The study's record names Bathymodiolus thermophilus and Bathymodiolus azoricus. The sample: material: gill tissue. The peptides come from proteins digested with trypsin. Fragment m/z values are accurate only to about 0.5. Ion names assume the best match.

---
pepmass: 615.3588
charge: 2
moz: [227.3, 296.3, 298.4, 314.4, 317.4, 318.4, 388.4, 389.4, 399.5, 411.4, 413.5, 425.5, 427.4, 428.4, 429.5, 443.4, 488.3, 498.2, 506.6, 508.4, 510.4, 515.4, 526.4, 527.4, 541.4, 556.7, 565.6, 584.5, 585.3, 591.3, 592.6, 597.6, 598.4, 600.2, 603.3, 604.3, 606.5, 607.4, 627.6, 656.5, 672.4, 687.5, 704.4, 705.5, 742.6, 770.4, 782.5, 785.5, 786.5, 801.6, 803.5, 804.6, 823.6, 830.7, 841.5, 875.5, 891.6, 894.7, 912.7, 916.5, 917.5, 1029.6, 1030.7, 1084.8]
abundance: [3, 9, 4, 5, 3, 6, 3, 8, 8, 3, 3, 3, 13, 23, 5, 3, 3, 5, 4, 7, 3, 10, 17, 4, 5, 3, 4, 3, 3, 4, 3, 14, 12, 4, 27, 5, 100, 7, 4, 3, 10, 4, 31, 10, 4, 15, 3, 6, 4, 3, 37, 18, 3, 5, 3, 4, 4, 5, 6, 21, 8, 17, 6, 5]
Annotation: y3 = 318.4; y4 = 389.4; y5 = 488.3; y6 = 603.3; y7 = 704.4; y8 = 803.5; y9 = 916.5; y10 = 1029.6; y10^2 = 515.4; b3 = 314.4; b4 = 427.4; b5 = 526.4; b6 = 627.6; b7 = 742.6; b8 = 841.5; b9 = 912.7; y6-H2O = 585.3; y8-H2O = 785.5; b3-H2O = 296.3; b5-H2O = 508.4; b8-H2O = 823.6; b9-H2O = 894.7; a4 = 399.5; precursor-H2O^2 = 606.5; b5 13C = 527.4; y6 13C = 604.3; y7 13C = 705.5; y8 13C = 804.6; y9 13C = 917.5; y10 13C = 1030.7
Call: VTIIVTDVAGNK
Est. probability: 99%
Alternative assignments: none found
Mods: none; Chemical formula: C54H96N14O18; Calculated mass: 1228.7027 Da; Observed mass: 1228.703 Da; Order not fixed by the main ion series: V1-T2, G10-K12